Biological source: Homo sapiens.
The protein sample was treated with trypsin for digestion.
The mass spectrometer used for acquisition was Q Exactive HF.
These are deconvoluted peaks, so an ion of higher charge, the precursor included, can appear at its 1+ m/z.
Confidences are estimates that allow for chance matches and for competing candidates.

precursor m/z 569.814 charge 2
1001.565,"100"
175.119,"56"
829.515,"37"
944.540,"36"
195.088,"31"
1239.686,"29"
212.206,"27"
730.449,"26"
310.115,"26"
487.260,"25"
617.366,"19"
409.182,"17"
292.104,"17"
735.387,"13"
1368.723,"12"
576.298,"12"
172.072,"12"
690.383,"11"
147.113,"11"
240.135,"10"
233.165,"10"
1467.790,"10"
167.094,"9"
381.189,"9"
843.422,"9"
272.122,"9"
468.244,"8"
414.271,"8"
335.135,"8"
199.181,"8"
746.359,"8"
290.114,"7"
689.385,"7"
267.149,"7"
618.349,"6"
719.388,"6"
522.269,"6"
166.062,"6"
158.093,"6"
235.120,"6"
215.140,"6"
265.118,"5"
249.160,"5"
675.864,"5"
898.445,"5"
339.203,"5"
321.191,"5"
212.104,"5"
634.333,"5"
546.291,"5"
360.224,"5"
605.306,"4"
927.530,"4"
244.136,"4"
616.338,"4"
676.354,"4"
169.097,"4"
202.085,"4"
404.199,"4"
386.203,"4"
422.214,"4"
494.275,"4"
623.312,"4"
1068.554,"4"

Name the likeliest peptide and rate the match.
HGDVITIIDR
How sure: 99%

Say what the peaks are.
[(1001.565, "y9+"), (175.119, "y1+"), (829.515, "y7+"), (944.540, "y8+"), (195.088, "b2+"), (730.449, "y6+"), (310.115, "b3+"), (617.366, "y5+"), (409.182, "b4+"), (292.104, "b3-H2O+"), (167.094, "a2+"), (381.189, "a4+"), (272.122, "GDV internal"), (522.269, "b5+"), (158.093, "y1-NH3+"), (215.140, "IT internal"), (605.306, "b6-H2O+"), (386.203, "y3-NH3+"), (494.275, "a5+"), (623.312, "b6+")]

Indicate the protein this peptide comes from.
Proliferation marker protein Ki-67 (MKI67, P46013), residues 84 to 93.